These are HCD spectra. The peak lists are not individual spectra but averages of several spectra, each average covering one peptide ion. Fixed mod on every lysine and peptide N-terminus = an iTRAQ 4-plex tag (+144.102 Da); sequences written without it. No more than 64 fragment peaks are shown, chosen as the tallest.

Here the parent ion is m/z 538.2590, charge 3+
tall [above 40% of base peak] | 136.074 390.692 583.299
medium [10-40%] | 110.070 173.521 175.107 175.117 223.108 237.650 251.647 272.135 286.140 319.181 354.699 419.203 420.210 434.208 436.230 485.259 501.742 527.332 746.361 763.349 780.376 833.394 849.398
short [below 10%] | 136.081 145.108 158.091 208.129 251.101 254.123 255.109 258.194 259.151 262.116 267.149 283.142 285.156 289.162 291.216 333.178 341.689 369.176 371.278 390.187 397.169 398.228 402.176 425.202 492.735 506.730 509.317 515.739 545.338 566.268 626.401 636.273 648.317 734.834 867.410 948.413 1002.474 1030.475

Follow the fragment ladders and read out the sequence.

The precursor at m/z 538.2590 with charge 3+ has a neutral mass of 1611.755 Da.

y series, read from the C-terminus, starting from water plus a proton (19.018):
y1 175.117: +156.099 = R
y2 289.162: +114.045 = N
y3 436.230: +147.068 = F
y4 583.299: +147.069 = F
y5 746.361: +163.062 = Y
y6 833.394: +87.033 = S
y7 948.413: +115.019 = D
Interval from the last y ion to the full peptide (MH+): 664.35 = a gap of unknown composition

Series: b; read from: N-terminus; start: a proton (1.007):
b1 259.151: +258.144 = N with the terminal +144.10
b(n) 780.376: +521.225 = a gap of unknown composition
b(n) 867.410: +87.034 = S
b(n) 1030.475: +163.065 = Y

Across the two ladders, b 259.151 to the complement of y 948.413: 406.21 = a gap of unknown composition

These singly charged ions give only part of the sequence: N<406.21>DSYFFNR.

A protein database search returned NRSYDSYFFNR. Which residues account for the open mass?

The gap of 406.21 is RSY, calculated 406.196.
The whole peptide comes to 1611.755 Da, against 1611.755 measured.

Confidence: 0.99
Peak identities:
175.117 → y1
289.162 → y2
436.230 → y3
583.299 → y4
746.361 → y5
833.394 → y6
948.413 → y7
259.151 → b1
208.129 → b2^2
251.647 → b3^2
333.178 → b4^2
780.376 → b5
390.692 → b5^2
867.410 → b6
434.208 → b6^2
1030.475 → b7
515.739 → b7^2
158.091 → y1-NH3
272.135 → y2-NH3
419.203 → y3-NH3
566.268 → y4-NH3
398.228 → b2-NH3
485.259 → b3-NH3
648.317 → b4-NH3
763.349 → b5-NH3
849.398 → b6-H2O
425.202 → b6-H2O^2
506.730 → b7-H2O^2
1002.474 → a7
223.108 → internal SY-CO
251.101 → internal SY
262.116 → internal FN
136.074 → Imm-Y
145.108 → cleaved tag